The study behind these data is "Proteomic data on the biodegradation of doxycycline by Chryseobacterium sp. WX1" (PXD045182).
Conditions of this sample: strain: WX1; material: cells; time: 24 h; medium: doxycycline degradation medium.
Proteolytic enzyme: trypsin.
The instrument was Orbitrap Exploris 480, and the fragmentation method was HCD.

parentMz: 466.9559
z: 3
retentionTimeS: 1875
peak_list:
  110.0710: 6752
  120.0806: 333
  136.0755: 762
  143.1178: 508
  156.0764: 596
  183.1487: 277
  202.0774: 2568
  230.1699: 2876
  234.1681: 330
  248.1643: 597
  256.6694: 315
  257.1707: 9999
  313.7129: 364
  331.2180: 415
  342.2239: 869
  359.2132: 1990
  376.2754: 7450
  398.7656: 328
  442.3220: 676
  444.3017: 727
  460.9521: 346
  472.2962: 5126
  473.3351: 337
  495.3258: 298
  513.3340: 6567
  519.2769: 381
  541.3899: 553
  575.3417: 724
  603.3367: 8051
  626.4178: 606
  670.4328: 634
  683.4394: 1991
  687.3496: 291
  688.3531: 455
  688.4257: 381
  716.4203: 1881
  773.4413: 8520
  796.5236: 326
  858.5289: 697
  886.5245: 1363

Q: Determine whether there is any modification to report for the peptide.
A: Yes. On the peptide: a TMT 6/10/11-plex tag on the N-terminus and a TMT 6/10/11-plex tag on K8.

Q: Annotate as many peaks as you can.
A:
y1 +K(tmt): 376.2754
y2 +H: 513.3340
y2++: 257.1707
y3 +I: 626.4178
y3++: 313.7129
y4 +G: 683.4394
y4++: 342.2239
y5 +I: 796.5236
y5++: 398.7656
b1 +(tmt)-E: 359.2132
b2 +I: 472.2962
b3 +M: 603.3367
b4 +I: 716.4203
b5 +G: 773.4413
b6 +I: 886.5245
y2-H2O: 495.3258
a1: 331.2180
a2: 444.3017
a3: 575.3417
a4: 688.4257
a6: 858.5289
parent-H2O+++: 460.9521
Imm-H: 110.0710
tag ion: 230.1699

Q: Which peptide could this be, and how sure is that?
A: (tmt)-EIMIGIHK(tmt) (prob. 99%)